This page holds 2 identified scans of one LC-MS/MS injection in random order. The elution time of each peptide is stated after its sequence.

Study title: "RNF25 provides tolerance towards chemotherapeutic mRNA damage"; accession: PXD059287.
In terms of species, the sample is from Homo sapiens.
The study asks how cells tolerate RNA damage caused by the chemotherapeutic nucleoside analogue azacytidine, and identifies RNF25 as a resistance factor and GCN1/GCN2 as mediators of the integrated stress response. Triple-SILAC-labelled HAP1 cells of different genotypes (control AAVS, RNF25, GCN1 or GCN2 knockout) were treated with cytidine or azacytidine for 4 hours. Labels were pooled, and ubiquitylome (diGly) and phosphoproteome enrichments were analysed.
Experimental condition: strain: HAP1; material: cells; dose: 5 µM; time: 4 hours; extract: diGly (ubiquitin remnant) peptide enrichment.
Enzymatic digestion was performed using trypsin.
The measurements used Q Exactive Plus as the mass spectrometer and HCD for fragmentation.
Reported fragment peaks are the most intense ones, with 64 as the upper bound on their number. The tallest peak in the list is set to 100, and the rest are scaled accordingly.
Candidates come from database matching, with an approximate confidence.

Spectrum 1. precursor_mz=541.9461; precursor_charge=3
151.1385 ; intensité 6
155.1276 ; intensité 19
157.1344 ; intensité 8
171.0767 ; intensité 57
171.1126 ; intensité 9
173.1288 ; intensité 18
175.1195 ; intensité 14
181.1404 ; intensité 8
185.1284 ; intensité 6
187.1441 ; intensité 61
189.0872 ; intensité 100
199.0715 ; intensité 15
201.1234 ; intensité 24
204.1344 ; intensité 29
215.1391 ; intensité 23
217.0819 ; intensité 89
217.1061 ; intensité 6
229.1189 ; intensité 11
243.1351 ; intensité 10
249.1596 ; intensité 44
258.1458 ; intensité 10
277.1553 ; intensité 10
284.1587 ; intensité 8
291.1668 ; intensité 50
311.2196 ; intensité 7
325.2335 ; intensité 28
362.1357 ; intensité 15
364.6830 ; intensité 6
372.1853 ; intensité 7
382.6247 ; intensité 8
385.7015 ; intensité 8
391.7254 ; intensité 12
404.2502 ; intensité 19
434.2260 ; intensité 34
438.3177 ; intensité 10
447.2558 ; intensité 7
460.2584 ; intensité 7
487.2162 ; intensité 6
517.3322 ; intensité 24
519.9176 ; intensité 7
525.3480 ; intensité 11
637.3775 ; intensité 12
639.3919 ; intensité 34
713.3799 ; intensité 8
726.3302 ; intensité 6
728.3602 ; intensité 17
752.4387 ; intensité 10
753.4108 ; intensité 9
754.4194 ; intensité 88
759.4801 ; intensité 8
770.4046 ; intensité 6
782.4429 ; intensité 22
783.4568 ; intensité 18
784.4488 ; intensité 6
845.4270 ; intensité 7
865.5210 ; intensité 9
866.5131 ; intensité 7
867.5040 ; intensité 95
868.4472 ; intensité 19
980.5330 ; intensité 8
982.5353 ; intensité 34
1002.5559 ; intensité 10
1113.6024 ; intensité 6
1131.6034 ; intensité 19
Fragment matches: y2 = 204.1344, y3 = 291.1668, y4 = 404.2502, y5 = 517.3322, y6 = 759.4801, y8 = 1002.5559, y9 = 1131.6034, b2 = 217.0819, y9-H2O = 1113.6024, b2-H2O = 199.0715, b3-H2O = 362.1357, a2 = 189.0872, internal ISG = 258.1458
Ranking:
1. DTYIENEK[GG]LISGK (99%)
RT (min): 41.8

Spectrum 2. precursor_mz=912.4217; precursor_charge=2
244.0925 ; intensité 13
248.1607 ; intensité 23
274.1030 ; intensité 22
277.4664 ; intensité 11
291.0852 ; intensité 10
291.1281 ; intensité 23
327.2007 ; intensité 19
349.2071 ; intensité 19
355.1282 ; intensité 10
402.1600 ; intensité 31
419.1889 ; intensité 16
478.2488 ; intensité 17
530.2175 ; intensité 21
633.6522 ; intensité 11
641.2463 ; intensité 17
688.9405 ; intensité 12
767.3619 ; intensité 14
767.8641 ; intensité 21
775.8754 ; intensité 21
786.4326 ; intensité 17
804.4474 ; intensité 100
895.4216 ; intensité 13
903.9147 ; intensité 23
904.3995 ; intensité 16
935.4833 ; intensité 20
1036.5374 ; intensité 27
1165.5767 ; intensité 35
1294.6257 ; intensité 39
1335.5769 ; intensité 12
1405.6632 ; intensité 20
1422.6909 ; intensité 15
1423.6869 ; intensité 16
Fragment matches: y2 = 248.1607, y3 = 349.2071, y4 = 478.2488, y7 = 804.4474, y8 = 935.4833, y9 = 1036.5374, y10 = 1165.5767, y11 = 1294.6257, y12 = 1422.6909, y13++ = 775.8754, b3 = 274.1030, b4 = 402.1600, b5 = 530.2175, y7-H2O = 786.4326, y12-NH3 = 1405.6632, y13-NH3++ = 767.3619, b6-H2O = 641.2463, p-NH3++ = 903.9147, internal DQ = 244.0925, internal PTK = 327.2007, y13-NH3++ 13C = 767.8641, y12 13C = 1423.6869
Ranking:
1. TGDQQEETMPTKETTK (99%)
RT (min): 21.3